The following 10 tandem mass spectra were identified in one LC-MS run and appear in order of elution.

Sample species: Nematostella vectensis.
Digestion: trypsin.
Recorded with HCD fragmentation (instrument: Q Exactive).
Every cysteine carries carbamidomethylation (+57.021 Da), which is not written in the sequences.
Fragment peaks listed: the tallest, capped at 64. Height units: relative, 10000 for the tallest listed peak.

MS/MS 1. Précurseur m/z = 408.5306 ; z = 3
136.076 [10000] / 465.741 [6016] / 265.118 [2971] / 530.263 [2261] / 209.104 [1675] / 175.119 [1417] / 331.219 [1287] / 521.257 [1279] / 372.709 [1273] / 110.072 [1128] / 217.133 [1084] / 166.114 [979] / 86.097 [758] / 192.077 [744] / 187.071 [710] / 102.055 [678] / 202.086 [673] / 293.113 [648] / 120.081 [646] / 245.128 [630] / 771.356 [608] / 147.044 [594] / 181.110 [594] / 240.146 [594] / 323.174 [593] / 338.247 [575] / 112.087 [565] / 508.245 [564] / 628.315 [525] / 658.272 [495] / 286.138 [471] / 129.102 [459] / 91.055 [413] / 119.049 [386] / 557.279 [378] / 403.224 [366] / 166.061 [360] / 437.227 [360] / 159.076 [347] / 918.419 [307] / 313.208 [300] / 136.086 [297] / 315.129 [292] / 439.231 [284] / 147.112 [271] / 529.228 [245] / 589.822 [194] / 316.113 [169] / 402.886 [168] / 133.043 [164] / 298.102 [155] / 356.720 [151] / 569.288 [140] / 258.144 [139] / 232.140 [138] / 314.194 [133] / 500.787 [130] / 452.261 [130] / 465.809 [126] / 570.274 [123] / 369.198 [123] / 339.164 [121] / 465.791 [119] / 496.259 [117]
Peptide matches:
- AHPFIECHGR - near certain
Ion assignments: 86.097 -> imm(L/I) | 102.055 -> imm(E) | 110.072 -> imm(H) | 112.087 -> imm(R-NH3) | 120.081 -> imm(F) | 133.043 -> imm(C(cam)) | 175.119 -> y1+ | 181.110 -> a2+ | 209.104 -> b2+ | 232.140 -> y2+ | 265.118 -> y4++ | 339.164 -> y8+++ | 369.198 -> y3+ | 508.245 -> y8++ | 529.228 -> y4+ | 658.272 -> y5+ | 771.356 -> y6+ | 918.419 -> y7+

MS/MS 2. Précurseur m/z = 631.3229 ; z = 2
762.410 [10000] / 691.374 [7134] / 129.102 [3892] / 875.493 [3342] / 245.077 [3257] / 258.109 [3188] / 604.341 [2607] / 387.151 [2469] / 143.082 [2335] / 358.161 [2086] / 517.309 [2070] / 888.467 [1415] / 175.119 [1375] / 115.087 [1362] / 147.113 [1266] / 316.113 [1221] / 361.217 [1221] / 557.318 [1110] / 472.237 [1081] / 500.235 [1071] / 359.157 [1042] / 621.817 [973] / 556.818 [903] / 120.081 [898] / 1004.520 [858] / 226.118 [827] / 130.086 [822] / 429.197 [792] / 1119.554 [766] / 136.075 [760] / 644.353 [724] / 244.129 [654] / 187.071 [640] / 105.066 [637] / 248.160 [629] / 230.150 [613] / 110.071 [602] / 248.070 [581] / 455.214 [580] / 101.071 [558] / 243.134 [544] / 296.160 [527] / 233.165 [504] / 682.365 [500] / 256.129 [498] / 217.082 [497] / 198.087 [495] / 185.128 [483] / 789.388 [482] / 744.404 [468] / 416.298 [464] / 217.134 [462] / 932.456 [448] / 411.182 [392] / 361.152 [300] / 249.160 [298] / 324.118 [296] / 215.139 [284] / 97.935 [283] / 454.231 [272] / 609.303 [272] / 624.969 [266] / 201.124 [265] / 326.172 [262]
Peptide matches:
- AADELASSGVSVR - near certain
Ion assignments: 115.087 -> a2+ | 143.082 -> b2+ | 175.119 -> y1+ | 185.128 -> LA internal | 187.071 -> AD internal | 215.139 -> EL-CO internal | 217.082 -> DE-CO internal | 226.118 -> SGV-H2O internal | 243.134 -> EL internal | 244.129 -> SGV internal | 245.077 -> DE internal | 258.109 -> b3+ | 316.113 -> ADE internal | 358.161 -> DEL internal | 359.157 -> a4+ | 361.217 -> y3+ | 387.151 -> b4+ | 429.197 -> ADEL internal | 472.237 -> a5+ | 500.235 -> b5+ | 517.309 -> y5+ | 604.341 -> y6+ | 691.374 -> y7+ | 744.404 -> y8-H2O+ | 762.410 -> y8+ | 875.493 -> y9+ | 1119.554 -> y11+

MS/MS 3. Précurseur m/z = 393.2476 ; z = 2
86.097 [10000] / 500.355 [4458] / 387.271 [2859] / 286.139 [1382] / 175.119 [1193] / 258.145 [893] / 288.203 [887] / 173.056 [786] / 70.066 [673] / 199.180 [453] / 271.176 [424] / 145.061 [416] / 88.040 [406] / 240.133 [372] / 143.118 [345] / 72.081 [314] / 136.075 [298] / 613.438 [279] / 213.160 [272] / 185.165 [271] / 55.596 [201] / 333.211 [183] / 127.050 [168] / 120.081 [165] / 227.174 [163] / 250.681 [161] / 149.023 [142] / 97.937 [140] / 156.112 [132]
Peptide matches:
- DGLLVLR - near certain
Ion assignments: 72.081 -> imm(V) | 86.097 -> imm(L/I) | 88.040 -> a1+ | 145.061 -> a2+ | 173.056 -> b2+ | 175.119 -> y1+ | 185.165 -> LV-CO internal | 199.180 -> LL-CO internal | 213.160 -> LV internal | 227.174 -> LL internal | 250.681 -> y4++ | 258.145 -> a3+ | 271.176 -> y2-NH3+ | 286.139 -> b3+ | 288.203 -> y2+ | 387.271 -> y3+ | 500.355 -> y4+ | 613.438 -> y5+

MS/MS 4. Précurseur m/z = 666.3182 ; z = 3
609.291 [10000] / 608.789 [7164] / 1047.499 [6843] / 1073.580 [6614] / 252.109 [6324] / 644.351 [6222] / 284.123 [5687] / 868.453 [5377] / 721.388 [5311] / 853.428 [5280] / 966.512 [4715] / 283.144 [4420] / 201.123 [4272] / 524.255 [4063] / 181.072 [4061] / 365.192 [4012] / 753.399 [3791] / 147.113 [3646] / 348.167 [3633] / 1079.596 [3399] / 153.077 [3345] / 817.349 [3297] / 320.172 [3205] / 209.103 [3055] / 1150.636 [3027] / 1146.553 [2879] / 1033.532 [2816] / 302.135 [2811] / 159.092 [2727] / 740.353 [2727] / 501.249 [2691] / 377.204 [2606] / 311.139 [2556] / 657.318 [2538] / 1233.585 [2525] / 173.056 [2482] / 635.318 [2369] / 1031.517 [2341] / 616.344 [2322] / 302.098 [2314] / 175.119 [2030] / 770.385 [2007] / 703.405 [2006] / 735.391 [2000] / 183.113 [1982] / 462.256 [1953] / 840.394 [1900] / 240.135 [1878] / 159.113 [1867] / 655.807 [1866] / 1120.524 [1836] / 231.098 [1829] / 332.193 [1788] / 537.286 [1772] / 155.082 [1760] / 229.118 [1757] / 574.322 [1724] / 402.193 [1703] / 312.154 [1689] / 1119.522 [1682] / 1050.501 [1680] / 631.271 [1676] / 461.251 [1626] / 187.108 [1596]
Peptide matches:
- EVTEFGSSIPFHFNETR - very likely
Ion assignments: 175.119 -> y1+ | 201.123 -> a2+ | 229.118 -> b2+ | 312.154 -> b3-H2O+ | 402.193 -> y6++ | 501.249 -> y4-H2O+ | 524.255 -> y8++ | 657.318 -> b12-H2O++ | 1047.499 -> b10+

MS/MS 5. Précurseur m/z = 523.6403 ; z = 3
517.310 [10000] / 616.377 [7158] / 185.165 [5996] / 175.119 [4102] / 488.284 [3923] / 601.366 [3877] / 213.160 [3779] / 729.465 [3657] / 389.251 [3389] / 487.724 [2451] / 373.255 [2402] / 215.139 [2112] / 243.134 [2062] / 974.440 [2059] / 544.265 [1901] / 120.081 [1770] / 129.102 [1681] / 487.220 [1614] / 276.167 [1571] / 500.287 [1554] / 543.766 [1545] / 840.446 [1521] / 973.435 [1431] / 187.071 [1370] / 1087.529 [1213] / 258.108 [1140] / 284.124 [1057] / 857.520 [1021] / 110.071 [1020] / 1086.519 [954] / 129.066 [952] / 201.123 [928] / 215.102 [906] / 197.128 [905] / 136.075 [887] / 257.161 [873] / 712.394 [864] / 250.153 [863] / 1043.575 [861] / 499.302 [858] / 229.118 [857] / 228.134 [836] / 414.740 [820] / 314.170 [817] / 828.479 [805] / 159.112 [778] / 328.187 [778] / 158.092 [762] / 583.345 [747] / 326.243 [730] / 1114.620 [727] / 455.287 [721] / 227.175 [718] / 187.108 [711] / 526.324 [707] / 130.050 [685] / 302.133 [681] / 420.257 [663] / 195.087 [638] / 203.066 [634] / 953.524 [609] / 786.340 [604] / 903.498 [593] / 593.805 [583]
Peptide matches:
- VLLEAGEQLVQLTR - near certain
Ion assignments: 129.066 -> AG internal | 158.092 -> y1-NH3+ | 175.119 -> y1+ | 185.165 -> a2+ | 187.071 -> GE internal | 197.128 -> LT-H2O internal | 213.160 -> b2+ | 215.139 -> LT internal | 227.175 -> LL internal | 228.134 -> VQ internal | 243.134 -> LE internal | 250.153 -> y4-H2O++ | 258.108 -> EQ internal | 276.167 -> y2+ | 314.170 -> LEA internal | 326.243 -> b3+ | 389.251 -> y3+ | 420.257 -> y7-H2O++ | 455.287 -> b4+ | 499.302 -> y4-H2O+ | 500.287 -> y4-NH3+ | 517.310 -> y4+ | 526.324 -> b5+ | 583.345 -> b6+ | 616.377 -> y5+ | 712.394 -> b7+ | 729.465 -> y6+ | 840.446 -> b8+ | 857.520 -> y7+ | 953.524 -> b9+ | 1043.575 -> y9+ | 1114.620 -> y10+

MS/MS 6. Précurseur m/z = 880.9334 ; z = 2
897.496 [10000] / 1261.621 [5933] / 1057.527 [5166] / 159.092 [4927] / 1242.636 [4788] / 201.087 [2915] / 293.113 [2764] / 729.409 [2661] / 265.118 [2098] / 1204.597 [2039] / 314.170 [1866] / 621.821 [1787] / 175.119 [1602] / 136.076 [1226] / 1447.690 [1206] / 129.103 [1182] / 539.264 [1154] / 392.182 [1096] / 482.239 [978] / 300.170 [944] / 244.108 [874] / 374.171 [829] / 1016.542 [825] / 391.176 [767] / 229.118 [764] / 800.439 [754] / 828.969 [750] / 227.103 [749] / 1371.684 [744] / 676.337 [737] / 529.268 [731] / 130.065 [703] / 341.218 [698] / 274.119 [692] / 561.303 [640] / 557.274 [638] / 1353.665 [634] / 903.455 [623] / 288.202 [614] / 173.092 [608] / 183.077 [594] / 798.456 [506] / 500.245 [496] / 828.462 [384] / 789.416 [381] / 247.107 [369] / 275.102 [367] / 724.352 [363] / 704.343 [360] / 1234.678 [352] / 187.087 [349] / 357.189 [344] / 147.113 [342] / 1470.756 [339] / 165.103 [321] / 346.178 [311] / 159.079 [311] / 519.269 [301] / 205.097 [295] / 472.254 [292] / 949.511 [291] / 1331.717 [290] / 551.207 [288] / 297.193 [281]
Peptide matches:
- EALWGFCPAPLCALR - near certain
Ion assignments: 159.092 -> imm(W) | 173.092 -> a2+ | 175.119 -> y1+ | 183.077 -> b2-H2O+ | 201.087 -> b2+ | 205.097 -> GF internal | 244.108 -> WG internal | 274.119 -> LC internal | 288.202 -> y2+ | 300.170 -> LW internal | 314.170 -> b3+ | 357.189 -> LWG internal | 391.176 -> WGF internal | 472.254 -> a4+ | 482.239 -> b4-H2O+ | 500.245 -> b4+ | 519.269 -> y4+ | 529.268 -> y9++ | 539.264 -> b5-H2O+ | 551.207 -> WGFC internal | 557.274 -> b5+ | 704.343 -> b6+ | 724.352 -> y12++ | 729.409 -> y6+ | 800.439 -> y7+ | 897.496 -> y8+ | 1057.527 -> y9+ | 1204.597 -> y10+ | 1261.621 -> y11+ | 1447.690 -> y12+

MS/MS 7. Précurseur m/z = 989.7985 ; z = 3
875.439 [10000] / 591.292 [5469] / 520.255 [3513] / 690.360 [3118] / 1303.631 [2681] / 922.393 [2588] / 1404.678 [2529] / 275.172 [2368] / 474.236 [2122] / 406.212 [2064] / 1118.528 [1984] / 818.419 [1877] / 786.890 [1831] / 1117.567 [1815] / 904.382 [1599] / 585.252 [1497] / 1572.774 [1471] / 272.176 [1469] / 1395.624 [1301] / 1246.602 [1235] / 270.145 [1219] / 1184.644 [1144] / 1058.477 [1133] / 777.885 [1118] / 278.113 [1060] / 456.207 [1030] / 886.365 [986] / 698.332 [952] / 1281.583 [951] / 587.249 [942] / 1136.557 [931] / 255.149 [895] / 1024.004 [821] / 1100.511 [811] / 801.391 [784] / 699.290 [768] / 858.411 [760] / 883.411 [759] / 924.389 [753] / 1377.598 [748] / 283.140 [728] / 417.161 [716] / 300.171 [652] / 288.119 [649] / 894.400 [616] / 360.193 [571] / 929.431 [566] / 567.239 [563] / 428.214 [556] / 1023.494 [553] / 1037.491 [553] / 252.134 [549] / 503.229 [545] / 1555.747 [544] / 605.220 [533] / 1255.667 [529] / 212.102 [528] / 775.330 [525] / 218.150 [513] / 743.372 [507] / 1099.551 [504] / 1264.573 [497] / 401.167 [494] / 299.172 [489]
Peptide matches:
- WLDGDSTFPVYNPATGEELGQVANMGAK - near certain
Ion assignments: 212.102 -> NP internal | 218.150 -> y2+ | 252.134 -> PAT-H2O internal | 270.145 -> PAT internal | 272.176 -> a2+ | 275.172 -> y3+ | 278.113 -> YN internal | 283.140 -> NPA internal | 288.119 -> TGE internal | 299.172 -> LGQ internal | 300.171 -> b2+ | 360.193 -> PVY internal | 401.167 -> LDGD internal | 406.212 -> y4+ | 417.161 -> TGEE internal | 428.214 -> ELGQ internal | 456.207 -> PATGE internal | 474.236 -> PVYN internal | 503.229 -> y5-NH3+ | 520.255 -> y5+ | 585.252 -> PATGEE internal | 587.249 -> b5+ | 591.292 -> y6+ | 690.360 -> y7+ | 775.330 -> b7+ | 777.885 -> y16-H2O++ | 786.890 -> y16++ | 801.391 -> y8-NH3+ | 818.419 -> y8+ | 858.411 -> y9-NH3+ | 875.439 -> y9+ | 894.400 -> a8+ | 904.382 -> b8-H2O+ | 922.393 -> b8+ | 1023.494 -> y20++ | 1024.004 -> y20++ 13C | 1099.551 -> y11-H2O+ | 1100.511 -> b10-H2O+ | 1117.567 -> y11+ | 1246.602 -> y12+ | 1281.583 -> b11+ | 1303.631 -> y13+ | 1395.624 -> b12+ | 1404.678 -> y14+ | 1555.747 -> y16-NH3+ | 1572.774 -> y16+

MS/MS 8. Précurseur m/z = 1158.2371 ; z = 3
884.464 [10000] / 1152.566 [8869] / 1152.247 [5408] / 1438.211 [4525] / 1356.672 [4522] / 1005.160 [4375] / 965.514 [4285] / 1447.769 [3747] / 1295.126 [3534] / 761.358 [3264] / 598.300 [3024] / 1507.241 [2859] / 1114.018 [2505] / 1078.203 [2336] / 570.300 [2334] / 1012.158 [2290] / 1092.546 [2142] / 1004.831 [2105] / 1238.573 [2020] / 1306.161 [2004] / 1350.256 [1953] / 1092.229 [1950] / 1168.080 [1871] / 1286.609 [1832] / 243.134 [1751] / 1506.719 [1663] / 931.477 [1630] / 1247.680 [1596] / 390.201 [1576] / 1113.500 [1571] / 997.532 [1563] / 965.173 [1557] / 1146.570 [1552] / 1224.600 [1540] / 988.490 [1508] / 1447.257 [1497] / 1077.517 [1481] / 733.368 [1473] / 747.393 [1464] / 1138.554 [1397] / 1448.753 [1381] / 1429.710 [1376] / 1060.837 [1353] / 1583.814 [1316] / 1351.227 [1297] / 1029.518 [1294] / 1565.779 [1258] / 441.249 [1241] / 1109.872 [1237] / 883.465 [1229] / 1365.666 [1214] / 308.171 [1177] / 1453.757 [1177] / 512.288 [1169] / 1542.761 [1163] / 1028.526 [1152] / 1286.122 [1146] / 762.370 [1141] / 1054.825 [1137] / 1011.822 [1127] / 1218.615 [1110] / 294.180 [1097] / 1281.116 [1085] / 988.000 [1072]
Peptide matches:
- ELFAHYTYLSMAAHFGRDDIHLPGFAAFFK - near certain
Ion assignments: 243.134 -> b2+ | 294.180 -> y2+ | 390.201 -> b3+ | 441.249 -> y3+ | 512.288 -> y4+ | 570.300 -> a5+ | 598.300 -> b5+ | 733.368 -> a6+ | 761.358 -> b6+ | 884.464 -> y8+ | 988.000 -> y17++ | 997.532 -> y9+ | 1113.500 -> b19++ | 1138.554 -> b9+ | 1152.247 -> prec-H2O+++ | 1152.566 -> prec-NH3+++ | 1168.080 -> y21++ | 1224.600 -> y22++ | 1238.573 -> b21++ | 1247.680 -> y11+ | 1286.122 -> b22-H2O++ | 1286.609 -> b22-NH3++ | 1295.126 -> b22++ | 1306.161 -> y23++ | 1356.672 -> y24++ | 1429.710 -> y25-NH3++ | 1438.211 -> y25++ | 1506.719 -> y26++

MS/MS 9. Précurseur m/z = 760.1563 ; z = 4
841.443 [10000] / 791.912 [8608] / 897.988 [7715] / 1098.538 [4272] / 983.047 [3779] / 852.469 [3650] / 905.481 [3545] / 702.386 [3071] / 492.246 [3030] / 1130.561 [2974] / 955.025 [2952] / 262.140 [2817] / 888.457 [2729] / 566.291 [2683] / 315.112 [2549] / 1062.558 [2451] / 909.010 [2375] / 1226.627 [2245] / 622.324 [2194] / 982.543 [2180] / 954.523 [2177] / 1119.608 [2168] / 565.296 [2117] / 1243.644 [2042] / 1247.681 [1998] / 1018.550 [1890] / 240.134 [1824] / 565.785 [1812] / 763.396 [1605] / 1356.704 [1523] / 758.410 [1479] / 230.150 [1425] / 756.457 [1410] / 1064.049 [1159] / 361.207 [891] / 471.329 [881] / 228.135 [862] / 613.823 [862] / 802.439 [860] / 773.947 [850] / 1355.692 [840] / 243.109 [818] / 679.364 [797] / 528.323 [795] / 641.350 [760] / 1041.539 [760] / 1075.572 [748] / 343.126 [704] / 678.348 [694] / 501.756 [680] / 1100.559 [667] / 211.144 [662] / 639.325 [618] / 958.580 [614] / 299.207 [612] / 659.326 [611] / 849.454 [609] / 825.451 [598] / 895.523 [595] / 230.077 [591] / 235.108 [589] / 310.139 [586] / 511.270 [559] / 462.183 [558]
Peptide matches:
- TKFDPLWNQIIVGGIEKGESFLGFVDK - near certain
Ion assignments: 211.144 -> PL internal | 228.135 -> GGI internal | 230.150 -> b2+ | 235.108 -> SF internal | 243.109 -> NQ internal | 262.140 -> y2+ | 361.207 -> y3+ | 492.246 -> b4+ | 501.756 -> b8++ | 565.296 -> y5+ | 565.785 -> b9++ | 613.823 -> y11++ | 622.324 -> b10++ | 639.325 -> PLWNQ internal | 678.348 -> y12++ | 679.364 -> y19+++ | 702.386 -> b6+ | 763.396 -> y14++ | 791.912 -> y15++ | 825.451 -> y7+ | 841.443 -> y16++ | 849.454 -> y23+++ | 888.457 -> b7+ | 897.988 -> y17++ | 954.523 -> y18++ | 955.025 -> y18++ 13C | 1018.550 -> y19++ | 1041.539 -> y9+ | 1075.572 -> y20++ | 1098.538 -> y10+ | 1130.561 -> b9+ | 1226.627 -> y11+ | 1243.644 -> b10+ | 1355.692 -> y12+

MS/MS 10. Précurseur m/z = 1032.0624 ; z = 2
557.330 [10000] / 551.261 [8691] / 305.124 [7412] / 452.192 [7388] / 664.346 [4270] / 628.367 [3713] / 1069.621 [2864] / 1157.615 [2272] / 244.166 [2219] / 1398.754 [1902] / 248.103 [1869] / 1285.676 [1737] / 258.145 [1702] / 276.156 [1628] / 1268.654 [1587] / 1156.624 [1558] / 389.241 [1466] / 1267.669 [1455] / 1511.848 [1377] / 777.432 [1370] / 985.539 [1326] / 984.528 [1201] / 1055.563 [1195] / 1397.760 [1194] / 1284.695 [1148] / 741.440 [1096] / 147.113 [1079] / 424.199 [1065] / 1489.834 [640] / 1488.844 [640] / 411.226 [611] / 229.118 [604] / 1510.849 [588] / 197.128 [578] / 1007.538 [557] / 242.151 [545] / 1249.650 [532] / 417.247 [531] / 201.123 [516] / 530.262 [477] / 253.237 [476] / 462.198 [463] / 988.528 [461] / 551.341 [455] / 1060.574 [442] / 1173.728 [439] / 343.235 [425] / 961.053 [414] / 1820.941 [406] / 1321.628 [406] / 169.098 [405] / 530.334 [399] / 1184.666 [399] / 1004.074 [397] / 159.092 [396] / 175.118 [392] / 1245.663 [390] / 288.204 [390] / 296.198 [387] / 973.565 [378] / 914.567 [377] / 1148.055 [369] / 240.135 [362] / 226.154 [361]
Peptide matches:
- GAIDFAWEFLTEVLKVPK - very likely
Ion assignments: 147.113 -> y1+ | 159.092 -> imm(W) | 226.154 -> y2-H2O+ | 242.151 -> b3+ | 244.166 -> y2+ | 343.235 -> y3+ | 1173.728 -> y10+ | 1488.844 -> y12+